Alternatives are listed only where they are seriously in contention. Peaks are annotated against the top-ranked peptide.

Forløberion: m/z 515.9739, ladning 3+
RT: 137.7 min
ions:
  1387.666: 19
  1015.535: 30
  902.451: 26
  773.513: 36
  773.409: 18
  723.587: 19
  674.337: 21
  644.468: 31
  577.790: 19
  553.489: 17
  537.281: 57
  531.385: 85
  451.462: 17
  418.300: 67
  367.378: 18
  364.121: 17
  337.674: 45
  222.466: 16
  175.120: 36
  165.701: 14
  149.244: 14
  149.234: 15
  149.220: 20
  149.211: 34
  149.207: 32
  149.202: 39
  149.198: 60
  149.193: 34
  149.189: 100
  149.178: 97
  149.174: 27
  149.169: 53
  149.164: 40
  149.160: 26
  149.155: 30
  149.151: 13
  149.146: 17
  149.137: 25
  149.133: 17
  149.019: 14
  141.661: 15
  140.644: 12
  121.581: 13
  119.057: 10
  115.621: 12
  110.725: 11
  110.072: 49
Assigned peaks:
* 175.120 = y1 +R
* 537.281 = y4 +QFS
* 674.337 = y5 +H
* 337.674 = y5++
* 773.409 = y6 +V
* 902.451 = y7 +E
* 1015.535 = y8 +L
* 418.300 = b1 +[TMTpro]-L
* 531.385 = b2 +I
* 644.468 = b3 +L
* 773.513 = b4 +E
* 110.072 = imm. H
Best candidate: [TMTpro]-LILEVHQFSR
Assignment confidence: confident, 99%
Mods: a TMTpro tag on the N-terminus | Formula: C65[13C]7H117N17[15N]2O18 | Theoretical neutral mass: 1544.9000 Da | Explained intensity: 35% | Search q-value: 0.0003 | Source protein: Spectrin beta chain, non-erythrocytic 1 (Sptbn1, Q62261) | Residues: 2015-2024 | Residues the ladder does not order: Q7-S9

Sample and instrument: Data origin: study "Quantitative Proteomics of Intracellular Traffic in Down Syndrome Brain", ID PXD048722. Material from Mus musculus was analysed. The study asks whether chronic fluoxetine treatment in young adulthood changes the synaptic proteome of the cerebral cortex in the Ts65Dn Down syndrome mouse model compared with euploid littermates. Male trisomic and euploid mice received fluoxetine or water from 28 to 88 days of age (4 per group), and synaptic fractions were compared by multiplexed quantitative proteomics. The sample: strain: Ts65Dn x B6C3F1 offspring; material: cerebral cortex synaptic fraction; extract: Triton-insoluble synaptic fraction. Digest: trypsin. Data acquired on Orbitrap Fusion.